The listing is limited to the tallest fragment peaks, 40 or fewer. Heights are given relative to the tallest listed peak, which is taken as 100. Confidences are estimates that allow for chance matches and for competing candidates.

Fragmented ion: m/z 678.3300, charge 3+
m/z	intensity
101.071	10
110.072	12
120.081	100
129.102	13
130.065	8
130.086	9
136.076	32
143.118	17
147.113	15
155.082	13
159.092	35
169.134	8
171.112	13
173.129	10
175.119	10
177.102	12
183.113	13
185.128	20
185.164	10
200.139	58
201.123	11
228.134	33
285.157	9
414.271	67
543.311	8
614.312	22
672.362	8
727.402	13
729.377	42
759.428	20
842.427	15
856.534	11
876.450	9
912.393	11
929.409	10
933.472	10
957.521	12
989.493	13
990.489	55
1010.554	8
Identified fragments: 147.113 (y1 +K) | 414.271 (y4 +PGI) | 543.311 (y5 +E) | 672.362 (y6 +E) | 729.377 (y7 +G) | 876.450 (y8 +F) | 933.472 (y9 +G) | 990.489 (y10 +G) | 228.134 (b2 +NI) | 285.157 (b3 +G) | 929.409 (b9) | 129.102 (y1-H2O) | 130.086 (y1-NH3) | 912.393 (b9-NH3) | 200.139 (a2) | 143.118 (IG-CO internal) | 155.082 (PG internal) | 171.112 (IG internal) | 101.071 (Q immonium) | 120.081 (F immonium) | 159.092 (W immonium)
Ranking:
1. NIGWGTDQGIGGFGEEPGIK isolated at M+1: 0.90
Modifications: none; Bonds covered: 11 of 19; Source protein: Immediate early response 3-interacting protein 1 (IER3IP1, Q9Y5U9); Organism: Homo sapiens; Observed mass: 2031.968 Da (M+1 peak); Stretches of unproven order: N1-I2, W4-G9, P17-I19

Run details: The biological source of the sample is Homo sapiens. Experimental condition: material: prostate tissue, formalin-fixed paraffin-embedded; method: Super-SILAC spike-in standard, SAX fractionation, Q Exactive; extract: whole cell protein extract, FASP digest. Digestion: trypsin. The fragmentation method was HCD.